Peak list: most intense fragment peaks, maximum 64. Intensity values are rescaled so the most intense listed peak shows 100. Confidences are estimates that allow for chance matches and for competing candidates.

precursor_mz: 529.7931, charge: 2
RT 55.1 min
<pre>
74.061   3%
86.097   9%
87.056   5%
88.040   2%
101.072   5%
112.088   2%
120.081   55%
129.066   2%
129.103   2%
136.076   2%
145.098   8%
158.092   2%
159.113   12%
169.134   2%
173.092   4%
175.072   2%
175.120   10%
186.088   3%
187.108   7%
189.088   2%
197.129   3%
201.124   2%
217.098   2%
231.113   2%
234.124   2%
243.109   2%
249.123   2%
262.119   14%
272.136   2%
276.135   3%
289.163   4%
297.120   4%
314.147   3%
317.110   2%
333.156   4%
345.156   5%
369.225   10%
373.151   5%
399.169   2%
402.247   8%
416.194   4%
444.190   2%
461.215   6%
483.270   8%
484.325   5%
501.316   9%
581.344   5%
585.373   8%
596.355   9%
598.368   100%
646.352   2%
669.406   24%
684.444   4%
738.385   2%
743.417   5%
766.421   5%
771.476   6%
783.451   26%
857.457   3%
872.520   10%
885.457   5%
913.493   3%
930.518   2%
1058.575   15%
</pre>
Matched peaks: y1 (175.12), y2 (289.16), y3 (402.25), y4 (501.32), y5 (598.37), y6 (669.41), y7 (783.45), y8 (930.52), b2 (129.07), b3 (276.14), b5 (461.22), y1-NH3 (158.09), y2-NH3 (272.14), y5-NH3 (581.34), y7-NH3 (766.42), y8-NH3 (913.49), b4-NH3 (373.15), b5-NH3 (444.19), a2 (101.07), prec (1058.58), int. PV-CO (169.13), int. NA (186.09), int. PV (197.13), int. FN-CO (234.12), int. FN (262.12), int. AFN (333.16), L/I immonium (86.10), N immonium (87.06), R-NH3 immonium (112.09), F immonium (120.08)
Sequences that fit:
  GAFNAPVINR (99%)
Modified residues: none; Bond coverage: 8 of 9; Precursor neutral mass: 1057.572 Da; Residues whose order the peaks leave open: G1-A2
Probable second peptide in the scan: DSNFLNPPR, 2+, precursor 530.27. Ions: b3 (317.11), y3 (369.23), y4 (483.27), y5 (596.36), y6 (743.42)

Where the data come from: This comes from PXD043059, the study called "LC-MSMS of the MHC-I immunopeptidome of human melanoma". Species: Homo sapiens. The sample: extract: MHC class I immunoprecipitated peptides. These peptides were analyzed without prior protease digestion. Analysis was carried out on orbitrap.